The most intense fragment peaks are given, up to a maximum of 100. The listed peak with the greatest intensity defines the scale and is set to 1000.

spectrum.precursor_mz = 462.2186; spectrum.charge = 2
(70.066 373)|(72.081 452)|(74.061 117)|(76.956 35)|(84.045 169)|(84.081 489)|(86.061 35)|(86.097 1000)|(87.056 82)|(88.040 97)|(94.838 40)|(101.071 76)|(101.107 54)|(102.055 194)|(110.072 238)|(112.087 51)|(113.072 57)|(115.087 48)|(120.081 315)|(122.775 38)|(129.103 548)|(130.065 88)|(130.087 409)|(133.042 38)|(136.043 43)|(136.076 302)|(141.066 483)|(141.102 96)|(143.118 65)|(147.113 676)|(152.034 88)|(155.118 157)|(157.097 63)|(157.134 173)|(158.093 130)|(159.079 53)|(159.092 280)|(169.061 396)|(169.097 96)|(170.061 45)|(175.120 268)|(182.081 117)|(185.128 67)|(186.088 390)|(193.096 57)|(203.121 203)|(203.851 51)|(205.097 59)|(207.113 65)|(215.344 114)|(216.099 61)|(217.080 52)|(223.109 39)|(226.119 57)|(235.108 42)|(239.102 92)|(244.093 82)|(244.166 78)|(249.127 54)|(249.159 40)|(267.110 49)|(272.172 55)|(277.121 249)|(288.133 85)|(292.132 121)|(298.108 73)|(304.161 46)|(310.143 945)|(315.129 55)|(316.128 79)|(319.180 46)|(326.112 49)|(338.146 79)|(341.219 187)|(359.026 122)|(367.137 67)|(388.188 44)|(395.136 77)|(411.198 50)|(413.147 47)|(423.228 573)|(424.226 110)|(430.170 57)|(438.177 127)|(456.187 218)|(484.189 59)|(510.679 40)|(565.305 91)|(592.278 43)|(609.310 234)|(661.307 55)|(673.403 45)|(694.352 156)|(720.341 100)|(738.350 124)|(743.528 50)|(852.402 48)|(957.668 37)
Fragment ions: [(84.05, "Imm-E-H2O"), (84.08, "Imm-K-NH3"), (86.10, "Imm-L/I"), (87.06, "Imm-N"), (101.11, "Imm-K"), (102.06, "Imm-E"), (129.10, "y1-H2O"), (130.09, "y1-NH3"), (147.11, "y1"), (158.09, "a2"), (159.09, "Imm-W"), (169.06, "b2-NH3"), (186.09, "b2"), (292.13, "y2-H2O"), (298.11, "b3-NH3"), (310.14, "y2"), (315.13, "b3"), (423.23, "y3"), (430.17, "internal-NEW"), (592.28, "y4-NH3"), (609.31, "y4"), (720.34, "y5-H2O"), (738.35, "y5"), (852.40, "y6")]
Top candidate: ANEWLM(+31.99)K, probability 90%
Chemical formula: C40H62N10O13S
Theoretical neutral mass: 922.4219 Da
Explained intensity: 48%
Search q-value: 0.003
Taxon: Homo sapiens
Neutral mass: 922.423 Da
Order not fixed by the main ion series: none

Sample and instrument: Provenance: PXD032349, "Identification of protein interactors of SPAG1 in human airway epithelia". The sample derives from Homo sapiens. The digesting enzyme was trypsin. The fragmentation method was HCD, and the measurements were made on Q Exactive HF.